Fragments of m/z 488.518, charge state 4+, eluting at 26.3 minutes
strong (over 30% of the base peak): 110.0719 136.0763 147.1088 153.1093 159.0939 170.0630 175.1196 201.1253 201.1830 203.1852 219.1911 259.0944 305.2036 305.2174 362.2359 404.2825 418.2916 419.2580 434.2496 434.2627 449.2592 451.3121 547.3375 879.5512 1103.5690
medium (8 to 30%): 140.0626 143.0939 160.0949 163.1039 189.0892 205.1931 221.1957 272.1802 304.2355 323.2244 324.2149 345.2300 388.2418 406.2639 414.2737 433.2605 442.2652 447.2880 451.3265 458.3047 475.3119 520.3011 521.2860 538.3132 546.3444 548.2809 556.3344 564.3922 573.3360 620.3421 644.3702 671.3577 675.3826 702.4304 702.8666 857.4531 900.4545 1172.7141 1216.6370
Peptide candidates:
1. [iTRAQ8plex]-EITSIWQTDELRR [98%]
PTMs: an iTRAQ 8-plex tag on the N-terminus
Formula: C78[13C]7H139N24[15N]O27
Calculated monoisotopic mass: 1950.0477 Da
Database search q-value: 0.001
Observed mass: 1950.043 Da
Residues the ladder does not order: T3-S4, W6-D9, E10-R12
Labelled peaks:
| m/z | ion |
|---|---|
| 159.0939 | W immonium |
| 175.1196 | y1 |
| 434.2496 | b1 |
| 547.3375 | b2 |
| 1103.5690 | y8 |
| 573.3360 | y4 |
| 406.2639 | a1 |
| 671.3577 | y5-17 |
| 702.8666 | y11^2+ |
| 900.4545 | y7-17 |
| 1216.6370 | y9 |

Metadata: Sampled organism(s): Arachis hypogaea. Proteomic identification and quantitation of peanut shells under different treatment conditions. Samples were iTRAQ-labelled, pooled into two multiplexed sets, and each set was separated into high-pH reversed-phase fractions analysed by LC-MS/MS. Experimental condition: run type: fraction series; material: shell; extract: high-pH reversed-phase peptide fraction; itraq channels: mixed treatment conditions. Digestion of the proteins employed trypsin. Spectra from TripleTOF 5600.